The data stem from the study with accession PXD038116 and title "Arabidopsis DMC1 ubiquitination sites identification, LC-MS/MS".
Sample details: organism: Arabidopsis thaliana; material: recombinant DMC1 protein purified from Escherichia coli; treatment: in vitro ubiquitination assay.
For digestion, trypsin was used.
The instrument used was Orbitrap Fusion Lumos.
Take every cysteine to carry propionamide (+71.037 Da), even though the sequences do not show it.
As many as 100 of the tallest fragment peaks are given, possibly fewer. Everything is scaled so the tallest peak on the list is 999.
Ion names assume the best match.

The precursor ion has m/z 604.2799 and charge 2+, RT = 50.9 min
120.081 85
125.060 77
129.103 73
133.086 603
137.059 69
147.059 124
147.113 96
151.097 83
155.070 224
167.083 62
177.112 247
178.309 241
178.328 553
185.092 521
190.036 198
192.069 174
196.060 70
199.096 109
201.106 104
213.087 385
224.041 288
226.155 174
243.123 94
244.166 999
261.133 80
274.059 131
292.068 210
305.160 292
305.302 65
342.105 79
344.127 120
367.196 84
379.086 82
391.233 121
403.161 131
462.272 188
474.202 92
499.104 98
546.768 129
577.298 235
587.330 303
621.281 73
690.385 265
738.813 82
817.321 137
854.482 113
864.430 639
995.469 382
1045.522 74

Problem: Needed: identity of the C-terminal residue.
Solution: K, that is, lysine.

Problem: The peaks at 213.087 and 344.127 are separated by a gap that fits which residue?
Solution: The distance between the peaks is 131.040, which fits the residue mass of methionine (M), 131.040.

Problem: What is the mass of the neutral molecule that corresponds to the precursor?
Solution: 1206.545 Da, the result of (m/z minus 1.00728) times 2.

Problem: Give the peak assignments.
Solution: y1 at 147.11, y2 at 244.17, y3 at 391.23, y4 at 462.27, y5 at 577.30, y6 at 690.39, y7 at 864.43, y8 at 995.47, y9++ at 546.77, b2 at 213.09, b3 at 344.13, b7 at 817.32, y1-H2O at 129.10, y2-H2O at 226.16, a2 at 185.09, internal CLDA at 474.20, imm. F at 120.08

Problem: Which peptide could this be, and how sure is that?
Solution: DPMCLDAFPK (very strong, 99%)

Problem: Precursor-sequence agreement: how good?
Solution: The deviation from the calculated m/z of 604.2779 is +3.3 ppm.

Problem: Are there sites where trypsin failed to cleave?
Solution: Zero.

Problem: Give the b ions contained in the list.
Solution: b2, b3 and b7.